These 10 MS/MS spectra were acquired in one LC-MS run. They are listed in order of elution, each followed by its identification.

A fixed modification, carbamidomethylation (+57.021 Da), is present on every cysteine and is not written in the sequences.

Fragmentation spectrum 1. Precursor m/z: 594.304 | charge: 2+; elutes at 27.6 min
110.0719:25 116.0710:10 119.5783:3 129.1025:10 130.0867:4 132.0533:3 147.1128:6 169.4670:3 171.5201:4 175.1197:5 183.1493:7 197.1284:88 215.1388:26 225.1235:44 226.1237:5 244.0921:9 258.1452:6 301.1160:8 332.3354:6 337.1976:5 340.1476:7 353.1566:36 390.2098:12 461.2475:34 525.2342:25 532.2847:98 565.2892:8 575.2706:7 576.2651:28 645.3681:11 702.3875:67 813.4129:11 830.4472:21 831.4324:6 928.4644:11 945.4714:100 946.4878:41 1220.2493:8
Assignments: 175.1197 (y1 +R), 390.2098 (y3 +SQ), 461.2475 (y4 +A), 532.2847 (y5 +A), 645.3681 (y6 +I), 702.3875 (y7 +G), 830.4472 (y8 +Q), 945.4714 (y9 +D), 225.1235 (b2-H2O), 340.1476 (b3-H2O), 525.2342 (b5-H2O), 116.0710 (a1), 215.1388 (a2), 244.0921 (internal-DQ), 301.1160 (internal-DQG)
Top candidate: [+42.0106]-TVDQGIAASQR
Confidence in the match: 99%
Close rivals: n/a
Modified residues: acetylation on the N-terminus; Theoretical neutral mass: 1186.5942 Da; Cleavages seen: 8 of 10; Organism: Homo sapiens; Stretches of unproven order: T1-V2, S9-Q10

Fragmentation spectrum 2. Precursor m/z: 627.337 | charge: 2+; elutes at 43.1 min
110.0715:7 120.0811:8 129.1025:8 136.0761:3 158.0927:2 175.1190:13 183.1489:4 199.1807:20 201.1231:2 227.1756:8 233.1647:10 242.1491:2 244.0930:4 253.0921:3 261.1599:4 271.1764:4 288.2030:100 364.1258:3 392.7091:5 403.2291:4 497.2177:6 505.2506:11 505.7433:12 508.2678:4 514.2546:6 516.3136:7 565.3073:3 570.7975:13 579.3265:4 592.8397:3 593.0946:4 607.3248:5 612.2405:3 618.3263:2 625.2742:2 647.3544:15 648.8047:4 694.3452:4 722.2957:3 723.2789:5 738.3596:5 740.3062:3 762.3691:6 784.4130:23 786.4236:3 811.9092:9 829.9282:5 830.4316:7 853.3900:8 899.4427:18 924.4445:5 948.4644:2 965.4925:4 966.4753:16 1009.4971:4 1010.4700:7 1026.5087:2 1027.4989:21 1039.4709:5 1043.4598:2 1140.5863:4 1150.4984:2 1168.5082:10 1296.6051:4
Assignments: 175.1190 (y1 +R), 288.2030 (y2 +L), 403.2291 (y3 +D), 516.3136 (y4 +L), 647.3544 (y5 +M), 784.4130 (y6 +H), 392.7091 (y6²⁺), 899.4427 (y7 +N[+0.9840]), 1027.4989 (y8 +Q), 514.2546 (y8²⁺), 1140.5863 (y9 +L), 570.7975 (y9²⁺), 227.1756 (b2 +IL), 607.3248 (b5 +QN[+0.9840]H), 738.3596 (b6 +M), 966.4753 (b8 +LD), 158.0927 (y1-NH3), 271.1764 (y2-NH3), 1009.4971 (y8-H2O), 1010.4700 (y8-NH3), 505.2506 (y8-H2O²⁺), 505.7433 (y8-NH3²⁺), 948.4644 (b8-H2O), 199.1807 (a2), 579.3265 (a5), 618.3263 (precursor-H2O²⁺), 242.1491 (internal-LQ), 244.0930 (internal-QN[+0.9840]), 253.0921 (internal-N[+0.9840]H), 497.2177 (internal-N[+0.9840]HML), 110.0715 (H immonium)
Top candidate: ILQN[+0.9840]HMLDLR
Confidence in the match: 99%
Close rivals: n/a
Modified residues: deamidation on N4; Theoretical neutral mass: 1252.6598 Da; Cleavages seen: 9 of 9; Organism: Homo sapiens; Stretches of unproven order: none

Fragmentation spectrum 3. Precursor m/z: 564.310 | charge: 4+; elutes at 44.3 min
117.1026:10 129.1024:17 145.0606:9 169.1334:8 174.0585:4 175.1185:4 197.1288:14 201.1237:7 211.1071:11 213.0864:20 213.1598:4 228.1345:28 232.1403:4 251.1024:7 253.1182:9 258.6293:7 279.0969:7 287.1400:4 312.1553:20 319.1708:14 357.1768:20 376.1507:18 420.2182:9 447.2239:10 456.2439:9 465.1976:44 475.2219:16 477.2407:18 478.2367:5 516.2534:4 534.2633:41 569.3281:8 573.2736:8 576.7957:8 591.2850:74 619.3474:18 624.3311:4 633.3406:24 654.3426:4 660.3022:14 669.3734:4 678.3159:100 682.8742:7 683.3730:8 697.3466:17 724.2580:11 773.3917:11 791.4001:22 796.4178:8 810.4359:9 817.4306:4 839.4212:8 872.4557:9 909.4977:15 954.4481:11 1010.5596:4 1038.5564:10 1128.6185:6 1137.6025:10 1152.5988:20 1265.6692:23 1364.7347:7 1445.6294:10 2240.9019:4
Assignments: 175.1185 (y1 +R), 232.1403 (y2 +G), 319.1708 (y3 +S), 420.2182 (y4 +T), 477.2407 (y5 +G), 534.2633 (y6 +G), 591.2850 (y7 +G), 678.3159 (y8 +S), 791.4001 (y9 +L), 228.1345 (b2 +VQ), 357.1768 (b3 +E), 456.2439 (b4 +V), 569.3281 (b5 +L), 1038.5564 (b9), 1152.5988 (b11 +GG), 576.7957 (b11²⁺), 1265.6692 (b12 +L), 633.3406 (b12²⁺), 1364.7347 (b13 +V), 682.8742 (b13²⁺), 516.2534 (y6-H2O), 258.6293 (y6-H2O²⁺), 573.2736 (y7-H2O), 287.1400 (y7-H2O²⁺), 660.3022 (y8-H2O), 773.3917 (y9-H2O), 872.4557 (y10-H2O), 211.1071 (b2-NH3), 624.3311 (b12-H2O²⁺), 145.0606 (internal-SG), 201.1237 (internal-LS), 213.0864 (internal-PD), 213.1598 (internal-VL), 683.3730 (b13²⁺ iso1)
Top candidate: VQEVLKEPDGGLVVLSGGGTSGR
Confidence in the match: 90%
Close rivals: n/a
Modified residues: none; Theoretical neutral mass: 2253.1965 Da; Cleavages seen: 17 of 22; Organism: Homo sapiens; Stretches of unproven order: V1-Q2, K6-D9

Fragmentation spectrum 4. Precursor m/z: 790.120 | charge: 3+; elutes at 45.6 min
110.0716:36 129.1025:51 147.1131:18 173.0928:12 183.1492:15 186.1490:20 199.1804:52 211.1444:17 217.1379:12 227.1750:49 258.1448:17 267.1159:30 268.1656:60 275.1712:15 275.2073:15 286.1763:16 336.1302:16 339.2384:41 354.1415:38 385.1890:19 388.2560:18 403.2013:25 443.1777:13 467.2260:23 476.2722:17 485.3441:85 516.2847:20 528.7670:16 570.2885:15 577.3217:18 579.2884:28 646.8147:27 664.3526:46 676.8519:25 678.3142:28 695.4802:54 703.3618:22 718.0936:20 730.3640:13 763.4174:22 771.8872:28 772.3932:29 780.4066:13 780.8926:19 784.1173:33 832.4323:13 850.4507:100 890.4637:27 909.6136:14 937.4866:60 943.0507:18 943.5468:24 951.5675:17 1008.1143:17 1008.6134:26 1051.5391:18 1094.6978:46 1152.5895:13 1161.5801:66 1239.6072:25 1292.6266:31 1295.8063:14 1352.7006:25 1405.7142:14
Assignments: 147.1131 (y1 +K), 275.2073 (y2 +K), 485.3441 (y4 +PL), 695.4802 (y6 +PI), 909.6136 (y8 +TL), 1094.6978 (y10 +GQ), 951.5675 (y18²⁺), 1008.1143 (y19²⁺ +I), 718.0936 (y20³⁺ +H), 354.1415 (b3 +TN[+0.9840]H), 467.2260 (b4 +I), 850.4507 (b8), 730.3640 (b14²⁺), 780.8926 (b15²⁺ +T), 129.1025 (y1-H2O), 943.0507 (y18-NH3²⁺), 336.1302 (b3-H2O), 832.4323 (b8-H2O), 528.7670 (b10-H2O²⁺), 579.2884 (b11-H2O²⁺), 771.8872 (b15-H2O²⁺), 772.3932 (b15-NH3²⁺), 784.1173 (precursor-H2O³⁺), 258.1448 (internal-TVG), 339.2384 (internal-PLK), 110.0716 (H immonium), 943.5468 (y18-NH3²⁺ iso1), 1008.6134 (y19²⁺ iso1)
Top candidate: TN[+0.9840]HIQALAHSTVGQTLPIPLKK
Confidence in the match: 90%
Close rivals: n/a
Modified residues: deamidation on N2; Theoretical neutral mass: 2367.3274 Da; Cleavages seen: 11 of 21; Organism: Homo sapiens; Stretches of unproven order: T1-N2, Q5-A8, H9-V12, G13-Q14, P17-I18, P19-L20

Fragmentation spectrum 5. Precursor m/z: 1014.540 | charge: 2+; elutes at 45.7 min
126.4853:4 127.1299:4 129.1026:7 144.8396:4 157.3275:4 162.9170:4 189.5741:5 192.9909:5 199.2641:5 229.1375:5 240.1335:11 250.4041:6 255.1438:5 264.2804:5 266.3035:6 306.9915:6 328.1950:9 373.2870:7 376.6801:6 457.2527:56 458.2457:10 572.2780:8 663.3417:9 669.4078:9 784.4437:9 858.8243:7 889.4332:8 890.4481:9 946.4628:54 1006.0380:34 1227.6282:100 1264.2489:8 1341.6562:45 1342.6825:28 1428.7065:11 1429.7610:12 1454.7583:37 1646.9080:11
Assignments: 663.3417 (y7), 889.4332 (y9 +PE), 946.4628 (y10 +G), 1227.6282 (y13 +PAI), 1341.6562 (y14 +N), 1454.7583 (y15 +L), 328.1950 (b3 +QKA), 240.1335 (b2-NH3), 457.2527 (b4-H2O), 458.2457 (b4-NH3), 669.4078 (b6-H2O), 784.4437 (b7-NH3), 1006.0380 (precursor-NH3²⁺)
Top candidate: QKAFVLNPAIGPEGLSGSSR
Confidence in the match: 90%
Close rivals: n/a
Modified residues: none; Theoretical neutral mass: 2027.0800 Da; Cleavages seen: 7 of 19; Organism: Homo sapiens; Stretches of unproven order: Q1-A3, F4-V5, P8-I10, P12-E13, G14-R20

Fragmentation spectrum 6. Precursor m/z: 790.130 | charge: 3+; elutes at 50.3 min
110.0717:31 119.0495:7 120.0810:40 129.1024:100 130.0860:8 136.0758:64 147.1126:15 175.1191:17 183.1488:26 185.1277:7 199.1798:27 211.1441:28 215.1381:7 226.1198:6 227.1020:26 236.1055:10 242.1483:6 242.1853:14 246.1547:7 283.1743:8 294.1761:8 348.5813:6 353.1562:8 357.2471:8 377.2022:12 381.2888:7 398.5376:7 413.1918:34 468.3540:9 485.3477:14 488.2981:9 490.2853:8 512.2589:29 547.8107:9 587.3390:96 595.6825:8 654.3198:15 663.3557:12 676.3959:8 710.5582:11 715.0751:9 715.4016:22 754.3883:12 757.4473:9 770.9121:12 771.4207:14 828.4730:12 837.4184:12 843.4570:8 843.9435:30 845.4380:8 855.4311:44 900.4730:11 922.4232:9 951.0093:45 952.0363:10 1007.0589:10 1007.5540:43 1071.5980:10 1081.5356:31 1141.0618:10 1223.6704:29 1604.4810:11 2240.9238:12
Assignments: 147.1126 (y1 +K), 663.3557 (y12²⁺), 843.9435 (y15²⁺ +FVN[+0.9840]), 951.0093 (y17²⁺ +TL), 1007.5540 (y18²⁺ +L), 1071.5980 (y19²⁺ +K), 468.3540 (b4), 129.1024 (y1-H2O), 130.0860 (y1-NH3), 199.1798 (a2), 120.0810 (F immonium)
Top candidate: ILKLTLFVN[+0.9840]GQPRPLESSQVK
Confidence in the match: 90%
Close rivals: n/a
Modified residues: deamidation on N9; Theoretical neutral mass: 2367.3526 Da; Cleavages seen: 6 of 20; Organism: Homo sapiens; Stretches of unproven order: T5-L6, F7-N9, G10-V20

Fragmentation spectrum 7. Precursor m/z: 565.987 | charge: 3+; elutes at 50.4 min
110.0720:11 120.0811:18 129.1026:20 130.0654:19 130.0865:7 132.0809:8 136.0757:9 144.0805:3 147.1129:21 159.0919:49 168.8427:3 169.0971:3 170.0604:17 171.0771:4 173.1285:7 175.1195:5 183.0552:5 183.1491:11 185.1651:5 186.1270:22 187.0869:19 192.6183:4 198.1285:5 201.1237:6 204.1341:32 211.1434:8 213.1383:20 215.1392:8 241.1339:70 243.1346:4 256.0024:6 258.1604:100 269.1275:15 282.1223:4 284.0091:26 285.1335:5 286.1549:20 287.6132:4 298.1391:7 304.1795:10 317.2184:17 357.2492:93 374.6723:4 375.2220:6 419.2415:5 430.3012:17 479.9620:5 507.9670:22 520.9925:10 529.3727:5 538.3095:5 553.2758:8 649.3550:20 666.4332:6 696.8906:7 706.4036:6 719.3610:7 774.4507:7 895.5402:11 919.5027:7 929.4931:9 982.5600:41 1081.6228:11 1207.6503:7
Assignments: 147.1129 (y1 +K), 204.1341 (y2 +G), 317.2184 (y3 +L), 430.3012 (y4 +L), 529.3727 (y5 +V), 666.4332 (y6 +H), 895.5402 (y9 +TGA), 982.5600 (y10 +S), 1081.6228 (y11 +V), 649.3550 (y13²⁺ +N[+0.9840]T), 286.1549 (b2 +WV), 129.1026 (y1-H2O), 130.0865 (y1-NH3), 696.8906 (y14-H2O²⁺), 258.1604 (a2), 110.0720 (H immonium), 159.0919 (W immonium)
Top candidate: WVLN[+0.9840]TVSTGAHVLLGK
Confidence in the match: 99%
Close rivals: n/a
Modified residues: deamidation on N4; Theoretical neutral mass: 1694.9356 Da; Cleavages seen: 11 of 15; Organism: Homo sapiens; Stretches of unproven order: W1-V2, N4-T5, T8-A10

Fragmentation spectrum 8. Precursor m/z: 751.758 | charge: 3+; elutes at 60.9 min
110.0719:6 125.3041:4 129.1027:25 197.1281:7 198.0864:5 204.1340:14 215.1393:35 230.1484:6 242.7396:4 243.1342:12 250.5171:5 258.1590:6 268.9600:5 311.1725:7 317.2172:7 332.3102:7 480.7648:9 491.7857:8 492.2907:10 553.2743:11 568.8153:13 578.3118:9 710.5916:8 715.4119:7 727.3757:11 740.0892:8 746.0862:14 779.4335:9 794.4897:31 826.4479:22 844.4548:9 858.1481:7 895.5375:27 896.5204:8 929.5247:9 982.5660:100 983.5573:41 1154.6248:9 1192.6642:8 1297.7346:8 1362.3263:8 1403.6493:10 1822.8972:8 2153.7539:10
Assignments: 204.1340 (y2 +GK), 317.2172 (y3 +L), 794.4897 (y8), 895.5375 (y9 +T), 982.5660 (y10 +S), 491.7857 (y10²⁺), 243.1342 (b2 +EL), 844.4548 (b7), 129.1027 (y1-H2O), 727.3757 (b6-H2O), 826.4479 (b7-H2O), 1154.6248 (b10-H2O), 578.3118 (b10-NH3²⁺), 215.1393 (a2), 746.0862 (precursor-NH3³⁺), 230.1484 (internal-TK), 110.0719 (H immonium), 492.2907 (y10²⁺ iso1)
Top candidate: ELSTKWVLNTVSTGAHVLLGK
Confidence in the match: 90%
Close rivals: n/a
Modified residues: none; Theoretical neutral mass: 2252.2529 Da; Cleavages seen: 7 of 20; Organism: Homo sapiens; Stretches of unproven order: E1-L2, S3-V7, L8-V11, G14-L18, G20-K21

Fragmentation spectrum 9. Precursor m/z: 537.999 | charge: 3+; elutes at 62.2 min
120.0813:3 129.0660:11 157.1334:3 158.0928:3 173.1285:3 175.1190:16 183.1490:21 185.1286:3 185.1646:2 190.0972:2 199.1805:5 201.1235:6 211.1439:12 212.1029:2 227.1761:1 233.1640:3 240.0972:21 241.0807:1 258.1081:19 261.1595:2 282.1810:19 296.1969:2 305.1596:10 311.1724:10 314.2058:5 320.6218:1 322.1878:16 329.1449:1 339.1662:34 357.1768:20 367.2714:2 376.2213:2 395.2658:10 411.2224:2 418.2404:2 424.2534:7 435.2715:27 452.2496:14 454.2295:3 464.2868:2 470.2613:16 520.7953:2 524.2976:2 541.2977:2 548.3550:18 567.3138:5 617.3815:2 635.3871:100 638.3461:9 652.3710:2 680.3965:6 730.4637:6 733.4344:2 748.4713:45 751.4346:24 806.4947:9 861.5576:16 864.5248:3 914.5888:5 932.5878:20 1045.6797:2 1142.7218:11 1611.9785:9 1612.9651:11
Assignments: 175.1190 (y1 +R), 322.1878 (y2 +F), 435.2715 (y3 +L), 548.3550 (y4 +L), 635.3871 (y5 +S), 748.4713 (y6 +L), 861.5576 (y7 +L), 932.5878 (y8 +A), 1045.6797 (y9 +I), 1142.7218 (y10 +P), 258.1081 (b2 +EQ), 357.1768 (b3 +V), 470.2613 (b4 +I), 567.3138 (b5 +P), 680.3965 (b6 +I), 751.4346 (b7 +A), 864.5248 (b8 +L), 158.0928 (y1-NH3), 305.1596 (y2-NH3), 418.2404 (y3-NH3), 617.3815 (y5-H2O), 730.4637 (y6-H2O), 914.5888 (y8-H2O), 240.0972 (b2-H2O), 241.0807 (b2-NH3), 339.1662 (b3-H2O), 452.2496 (b4-H2O), 806.4947 (precursor²⁺), 1611.9785 (precursor), 157.1334 (internal-IA-CO), 173.1285 (internal-LS-CO), 183.1490 (internal-IP-CO), 185.1286 (internal-IA), 199.1805 (internal-LL-CO), 201.1235 (internal-LS), 211.1439 (internal-IP), 227.1761 (internal-LL), 233.1640 (internal-LF-CO), 261.1595 (internal-LF), 282.1810 (internal-PIA), 296.1969 (internal-LLS-H2O), 314.2058 (internal-LLS), 395.2658 (internal-IPIA), 120.0813 (F immonium)
Top candidate: EQVIPIALLSLLFR
Confidence in the match: 99%
Close rivals: n/a
Modified residues: none; Theoretical neutral mass: 1610.9760 Da; Cleavages seen: 12 of 13; Organism: Homo sapiens; Stretches of unproven order: E1-Q2

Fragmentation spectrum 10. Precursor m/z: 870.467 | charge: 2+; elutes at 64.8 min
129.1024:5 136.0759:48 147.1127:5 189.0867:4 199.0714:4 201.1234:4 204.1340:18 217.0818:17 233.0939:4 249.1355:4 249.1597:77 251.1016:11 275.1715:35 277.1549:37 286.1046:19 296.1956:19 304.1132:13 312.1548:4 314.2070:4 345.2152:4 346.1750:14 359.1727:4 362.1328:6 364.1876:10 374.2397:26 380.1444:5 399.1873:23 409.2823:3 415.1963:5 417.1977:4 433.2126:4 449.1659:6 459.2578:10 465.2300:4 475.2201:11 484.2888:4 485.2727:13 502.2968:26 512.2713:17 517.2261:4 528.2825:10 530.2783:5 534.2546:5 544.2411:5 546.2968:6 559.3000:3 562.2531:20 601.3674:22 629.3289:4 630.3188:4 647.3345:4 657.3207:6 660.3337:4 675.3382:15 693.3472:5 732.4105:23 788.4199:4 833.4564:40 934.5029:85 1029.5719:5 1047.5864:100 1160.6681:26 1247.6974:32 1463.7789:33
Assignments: 147.1127 (y1 +K), 204.1340 (y2 +G), 275.1715 (y3 +A), 374.2397 (y4 +V), 502.2968 (y5 +Q), 601.3674 (y6 +V), 732.4105 (y7 +M), 833.4564 (y8 +T), 934.5029 (y9 +T), 1047.5864 (y10 +L), 1160.6681 (y11 +I), 1247.6974 (y12 +S), 1463.7789 (y14 +SE), 277.1549 (b2 +LY), 364.1876 (b3 +S), 693.3472 (b6 +ESI), 129.1024 (y1-H2O), 485.2727 (y5-NH3), 1029.5719 (y10-H2O), 346.1750 (b3-H2O), 475.2201 (b4-H2O), 562.2531 (b5-H2O), 675.3382 (b6-H2O), 788.4199 (b7-H2O), 249.1597 (a2), 189.0867 (internal-SE-CO), 199.0714 (internal-SE-H2O), 201.1234 (internal-SI), 217.0818 (internal-SE), 233.0939 (internal-TM), 251.1016 (internal-YS), 286.1046 (internal-SES-H2O), 296.1956 (internal-SIL-H2O), 304.1132 (internal-SES), 314.2070 (internal-SIL), 359.1727 (internal-MVQ), 362.1328 (internal-YSE-H2O), 380.1444 (internal-YSE), 417.1977 (internal-SESI), 433.2126 (internal-TTMV), 136.0759 (Y immonium)
Top candidate: LYSESILTTMVQVAGK
Confidence in the match: 99%
Close rivals: n/a
Modified residues: none; Theoretical neutral mass: 1738.9175 Da; Cleavages seen: 14 of 15; Organism: Homo sapiens; Stretches of unproven order: L1-Y2

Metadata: Material from Homo sapiens was analysed. The digestion used trypsin. Spectra were acquired by HCD fragmentation.